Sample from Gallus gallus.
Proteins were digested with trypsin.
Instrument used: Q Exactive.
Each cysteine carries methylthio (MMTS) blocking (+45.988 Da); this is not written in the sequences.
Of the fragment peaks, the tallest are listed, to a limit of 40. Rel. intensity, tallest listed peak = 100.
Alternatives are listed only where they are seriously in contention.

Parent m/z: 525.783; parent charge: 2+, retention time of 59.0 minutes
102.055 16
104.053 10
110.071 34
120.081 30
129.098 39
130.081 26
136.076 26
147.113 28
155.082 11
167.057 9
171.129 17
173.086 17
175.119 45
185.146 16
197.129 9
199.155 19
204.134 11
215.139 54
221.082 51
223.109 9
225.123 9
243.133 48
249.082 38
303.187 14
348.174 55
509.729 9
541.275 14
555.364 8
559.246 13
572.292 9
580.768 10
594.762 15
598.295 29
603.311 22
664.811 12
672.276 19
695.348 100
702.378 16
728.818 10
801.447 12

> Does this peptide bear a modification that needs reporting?
No modifications to list.

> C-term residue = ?
Arginine, i.e. R.

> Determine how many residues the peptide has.
Residues: 10.

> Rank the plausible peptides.
1. ELLPGGPPDR (firm)

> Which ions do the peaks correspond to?
175.119 = y1, 541.275 = y5, 598.295 = y6, 695.348 = y7, 348.174 = y7^2+, 243.133 = b2, 225.123 = b2-18, 102.055 = a1, 215.139 = a2

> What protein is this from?
Sepiapterin reductase (SPR, A0A8V0ZD26), residues 92 to 101.